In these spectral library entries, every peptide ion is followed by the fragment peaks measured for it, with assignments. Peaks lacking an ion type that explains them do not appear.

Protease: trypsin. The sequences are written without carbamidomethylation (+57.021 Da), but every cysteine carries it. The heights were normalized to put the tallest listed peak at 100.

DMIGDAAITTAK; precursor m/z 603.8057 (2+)
129.1021 [17] "y(1)-H2O"
130.0863 [6] "y(1)-NH3"
143.1179 [4] "internal IG-CO"
147.1126 [19] "y(1)"
171.1128 [4] "internal IG"
187.1441 [4] "internal IT-CO"
200.1390 [38] "y(2)-H2O"
215.1393 [6] "internal IT"
217.1362 [11] "internal MI-CO"
218.1498 [6] "y(2)"
219.0795 [93] "a(2)"
229.0637 [3] "b(2)-H2O"
245.1315 [4] "internal MI"
247.0743 [63] "b(2)"
286.1388 [10] "internal IGD"
315.1294 [6] "internal GDAA"
319.1974 [18] "y(3)"
420.2440 [32] "y(4)"
533.3283 [12] "y(5)"
675.4005 [21] "y(7)"
790.4303 [17] "y(8)"
847.4496 [100] "y(9)"
960.5358 [24] "y(10)"
Estimated probability: 99%

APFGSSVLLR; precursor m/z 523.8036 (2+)
120.0806 [100] "imm. F"
141.1018 [32] "a(2)"
158.0920 [6] "y(1)-NH3"
169.0967 [26] "b(2)"
175.1184 [35] "y(1)"
185.1645 [10] "internal VL-CO"
213.1589 [10] "internal VL"
217.1330 [30] "internal PF-CO"
245.1277 [10] "internal PF"
288.2016 [7] "y(2)"
302.1484 [5] "internal PFG"
373.1859 [4] "b(4)"
488.2829 [16] "y(9)²⁺"
587.3848 [11] "y(5)"
674.4183 [16] "y(6)"
731.4382 [85] "y(7)"
878.5066 [84] "y(8)"
Estimated probability: 99%

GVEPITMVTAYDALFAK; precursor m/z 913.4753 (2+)
102.0553 [10] "imm. E"
120.0810 [38] "imm. F"
129.1023 [81] "a(2)"
136.0757 [31] "imm. Y"
147.1127 [12] "y(1)"
157.0971 [60] "b(2)"
183.1491 [100] "internal PI-CO"
185.1289 [7] "internal AL"
197.1280 [8] "internal IT-H2O"
201.1234 [9] "y(2)-NH3"
211.1440 [64] "internal PI"
215.1388 [8] "internal IT"
218.1501 [11] "y(2)"
227.1019 [21] "internal EP"
286.1393 [23] "b(3)"
294.1811 [23] "internal PIT-H2O"
312.1915 [54] "internal PIT"
365.2177 [25] "y(3)"
383.1924 [27] "b(4)"
443.2305 [24] "internal PITM"
478.3024 [12] "y(4)"
542.2995 [23] "internal PITMV"
549.3390 [32] "y(5)"
664.3651 [9] "y(6)"
770.9014 [21] "y(14)²⁺"
827.4276 [27] "b(8)"
898.4664 [39] "y(8)"
999.5134 [87] "b(10)"
1098.5813 [71] "y(10)"
1229.6191 [36] "y(11)"
1330.6769 [81] "y(12)"
1443.7609 [9] "y(13)"
1540.8036 [25] "y(14)"
Estimated probability: 99%

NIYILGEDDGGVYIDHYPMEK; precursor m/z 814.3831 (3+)
129.1022 [7] "y(1)-H2O"
130.0862 [4] "y(1)-NH3"
136.0756 [37] "imm. Y"
147.1126 [8] "y(1)"
187.0706 [5] "internal GE"
199.1805 [5] "internal IL-CO"
200.1391 [100] "a(2)"
201.1233 [12] "internal ID-CO"
227.1748 [4] "internal IL"
228.1340 [50] "b(2)"
229.1183 [12] "internal ID"
249.1594 [27] "internal IY-CO"
258.1444 [7] "y(2)-H2O"
276.1548 [8] "y(2)"
277.1543 [21] "internal IY"
363.2019 [4] "a(3)"
391.1969 [55] "b(3)"
504.2472 [50] "y(4)"
504.2821 [12] "b(4)"
598.2748 [4] "y(9)²⁺"
667.3095 [13] "y(5)"
704.8314 [6] "y(12)²⁺"
762.3412 [6] "y(13)²⁺"
804.3677 [15] "y(6)"
819.8572 [8] "y(14)²⁺"
912.8894 [24] "y(16)²⁺"
919.3967 [14] "y(7)"
1025.9694 [6] "y(18)²⁺"
1032.4795 [12] "y(8)"
1107.4988 [9] "y(19)²⁺"
1195.5430 [23] "y(9)"
1408.6547 [6] "y(12)"
1523.6772 [4] "y(13)"
Estimated probability: 99%